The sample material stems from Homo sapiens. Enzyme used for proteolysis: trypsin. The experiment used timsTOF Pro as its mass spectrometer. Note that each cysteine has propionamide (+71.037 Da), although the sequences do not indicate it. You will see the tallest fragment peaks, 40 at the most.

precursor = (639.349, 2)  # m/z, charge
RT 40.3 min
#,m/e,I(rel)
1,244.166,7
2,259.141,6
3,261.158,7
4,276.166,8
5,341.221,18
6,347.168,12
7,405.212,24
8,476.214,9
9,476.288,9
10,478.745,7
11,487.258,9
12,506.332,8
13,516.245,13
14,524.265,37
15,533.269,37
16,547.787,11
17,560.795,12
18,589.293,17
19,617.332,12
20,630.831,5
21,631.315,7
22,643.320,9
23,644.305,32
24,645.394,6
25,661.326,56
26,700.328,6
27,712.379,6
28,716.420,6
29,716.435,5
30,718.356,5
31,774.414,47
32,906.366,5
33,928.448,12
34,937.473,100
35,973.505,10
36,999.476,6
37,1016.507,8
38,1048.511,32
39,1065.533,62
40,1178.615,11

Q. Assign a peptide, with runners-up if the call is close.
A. VLQYLQQETR, probability 99%

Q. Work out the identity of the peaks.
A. 259.141 [y2-NH3]; 276.166 [y2]; 341.221 [b3]; 405.212 [y3]; 487.258 [b4-NH3]; 516.245 [y4-NH3]; 524.265 [y8-H2O^2]; 533.269 [y4]; 630.831 [p-NH3^2]; 643.320 [y5-H2O]; 644.305 [y5-NH3]; 661.326 [y5]; 774.414 [y6]; 937.473 [y7]; 1048.511 [y8-NH3]; 1065.533 [y8]; 1178.615 [y9]

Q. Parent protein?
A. cGMP-dependent 3',5'-cyclic phosphodiesterase (PDE2A, O00408), residues 249 to 258.

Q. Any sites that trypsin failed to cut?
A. None were missed.

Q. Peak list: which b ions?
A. b3.